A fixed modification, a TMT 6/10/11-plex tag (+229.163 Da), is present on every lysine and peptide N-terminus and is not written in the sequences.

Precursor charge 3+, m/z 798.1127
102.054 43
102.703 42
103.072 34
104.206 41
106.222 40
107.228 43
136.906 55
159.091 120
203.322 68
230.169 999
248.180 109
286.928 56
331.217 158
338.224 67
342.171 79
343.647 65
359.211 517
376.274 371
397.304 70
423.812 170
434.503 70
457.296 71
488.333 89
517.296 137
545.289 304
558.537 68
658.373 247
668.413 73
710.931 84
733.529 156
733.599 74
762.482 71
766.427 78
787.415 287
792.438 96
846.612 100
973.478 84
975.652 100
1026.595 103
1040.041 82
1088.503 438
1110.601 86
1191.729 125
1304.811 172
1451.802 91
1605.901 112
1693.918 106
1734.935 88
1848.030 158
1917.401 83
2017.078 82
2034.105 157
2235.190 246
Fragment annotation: 376.27 [y1+], 733.53 [y2+], 846.61 [y3+], 423.81 [y3++], 975.65 [y4+], 488.33 [y4++], 1191.73 [y6+], 1304.81 [y7+], 1605.90 [y10+], 1734.94 [y11+], 1848.03 [y12+], 2034.11 [y13+], 359.21 [b1+], 545.29 [b2+], 658.37 [b3+], 787.42 [b4+], 973.48 [b6+], 1088.50 [b7+], 766.43 [y9-NH3++], 331.22 [a1+], 517.30 [a2+], 792.44 [prec-NH3+++], 102.05 [imm. E], 159.09 [imm. W], 230.17 [tag ion]
Suggested sequence: EWLEGEDLSEELKK - confident
Formula: C99[13C]12H177N20[15N]3O34
Precursor error: +0.9 ppm
Intensity explained: 71%
Bonds covered: 11 of 13
Protein match: Cytoskeleton-associated protein 5 (CKAP5, A0A8C0SED4)
Location: 976-989
Taxon: Canis lupus

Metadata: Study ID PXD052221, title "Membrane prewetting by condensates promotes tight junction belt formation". Sample from Canis lupus familiaris. For digestion, trypsin was used. Spectra were acquired on Orbitrap Fusion Lumos.